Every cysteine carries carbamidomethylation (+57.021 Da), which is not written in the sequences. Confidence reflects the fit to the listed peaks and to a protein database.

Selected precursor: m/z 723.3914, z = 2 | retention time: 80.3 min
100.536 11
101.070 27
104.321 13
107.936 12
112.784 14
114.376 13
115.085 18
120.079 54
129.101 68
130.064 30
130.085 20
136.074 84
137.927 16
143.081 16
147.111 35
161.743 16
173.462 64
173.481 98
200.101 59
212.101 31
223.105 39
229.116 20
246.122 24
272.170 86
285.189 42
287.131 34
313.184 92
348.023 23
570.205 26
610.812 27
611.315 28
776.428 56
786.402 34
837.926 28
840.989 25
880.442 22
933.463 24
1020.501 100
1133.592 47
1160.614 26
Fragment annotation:
  1020.501 y10
  313.184 b3
  129.101 y1-H2O
  200.101 b2
  120.079 imm(F)
  1133.592 y11
  285.189 a3
  147.111 y1
  786.402 y8
  611.315 y6-NH3
  933.463 y9
  130.085 y1-NH3
  115.085 a1
  143.081 b1
Peptide matches:
1) (carb)-VGLLSFTGSTHVGK - very likely, 85%
2) anything else - long shot, 15%
Mods: carbamylation on the N-terminus | Theoretical neutral mass: 1444.7674 Da | Matched intensity: 42%

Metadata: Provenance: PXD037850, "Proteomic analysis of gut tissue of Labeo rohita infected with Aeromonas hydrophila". Taxonomy: Labeo rohita. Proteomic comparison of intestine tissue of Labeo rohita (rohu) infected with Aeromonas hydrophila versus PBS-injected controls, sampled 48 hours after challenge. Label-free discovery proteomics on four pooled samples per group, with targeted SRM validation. Recorded for this sample: material: intestine tissue; treatment: vehicle (PBS injection); time: 48 hours post infection. Proteins were digested with trypsin. Fragmentation by HCD; spectra measured on Orbitrap Fusion.